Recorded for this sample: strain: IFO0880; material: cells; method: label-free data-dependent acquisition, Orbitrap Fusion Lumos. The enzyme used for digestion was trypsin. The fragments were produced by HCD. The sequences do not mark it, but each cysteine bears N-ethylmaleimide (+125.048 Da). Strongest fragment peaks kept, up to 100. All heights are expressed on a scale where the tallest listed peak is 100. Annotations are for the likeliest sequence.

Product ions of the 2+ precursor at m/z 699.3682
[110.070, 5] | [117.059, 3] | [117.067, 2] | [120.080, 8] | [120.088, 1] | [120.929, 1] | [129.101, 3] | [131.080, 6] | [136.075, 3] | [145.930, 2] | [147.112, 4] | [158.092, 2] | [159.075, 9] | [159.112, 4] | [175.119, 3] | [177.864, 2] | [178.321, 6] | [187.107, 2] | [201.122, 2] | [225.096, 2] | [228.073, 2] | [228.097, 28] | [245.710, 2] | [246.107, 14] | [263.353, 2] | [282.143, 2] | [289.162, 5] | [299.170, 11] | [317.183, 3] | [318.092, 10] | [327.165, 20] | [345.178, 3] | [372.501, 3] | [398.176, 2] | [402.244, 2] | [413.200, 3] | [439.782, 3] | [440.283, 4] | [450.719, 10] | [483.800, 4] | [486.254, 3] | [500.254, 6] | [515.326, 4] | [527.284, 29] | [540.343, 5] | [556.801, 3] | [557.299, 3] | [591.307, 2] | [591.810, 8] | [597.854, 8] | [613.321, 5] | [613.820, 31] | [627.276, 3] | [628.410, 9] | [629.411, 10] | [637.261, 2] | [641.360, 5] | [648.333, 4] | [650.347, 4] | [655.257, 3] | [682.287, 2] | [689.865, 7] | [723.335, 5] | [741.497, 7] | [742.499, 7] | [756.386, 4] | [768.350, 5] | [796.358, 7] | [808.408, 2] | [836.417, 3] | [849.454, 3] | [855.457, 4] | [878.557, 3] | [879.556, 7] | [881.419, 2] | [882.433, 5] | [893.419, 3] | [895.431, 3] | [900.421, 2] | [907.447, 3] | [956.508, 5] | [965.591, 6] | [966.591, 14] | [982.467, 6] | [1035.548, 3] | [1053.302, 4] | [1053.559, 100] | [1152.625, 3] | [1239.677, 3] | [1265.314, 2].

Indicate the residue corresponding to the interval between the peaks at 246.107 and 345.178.
The gap is 99.071, which matches valine (V), residue mass 99.068.

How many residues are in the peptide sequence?
The peptide is 13 residues long.

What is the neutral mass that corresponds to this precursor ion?
1396.722 Da [(m/z − 1.00728) × 2].

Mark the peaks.
- y1, 147.112
- y5, 641.360
- y6, 756.386
- y7, 855.457
- y8, 956.508
- y9, 1053.559
- y9²⁺, 527.284
- y10, 1152.625
- y11, 1239.677
- b2, 159.075
- b3, 246.107
- b4, 345.178
- y1-H2O, 129.101
- y2-NH3, 201.122
- y9-H2O, 1035.548
- b3-H2O, 228.097
- b4-H2O, 327.165
- a2, 131.080
- a4, 317.183
- int(SV-CO), 159.112
- int(SV), 187.107
- int(PTVD), 413.200
- int(PTVDYF), 723.335
- imm. F, 120.080
- imm. Y, 136.075

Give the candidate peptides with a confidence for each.
SASVPTVDYFLAK (firm)

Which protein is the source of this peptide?
DUF221-domain-containing protein (FGENESH: predicted gene_7.377, A0A0K3CLP7, Rhodotorula toruloides), residues 1630 to 1642; number of other genes with the same peptide: 1.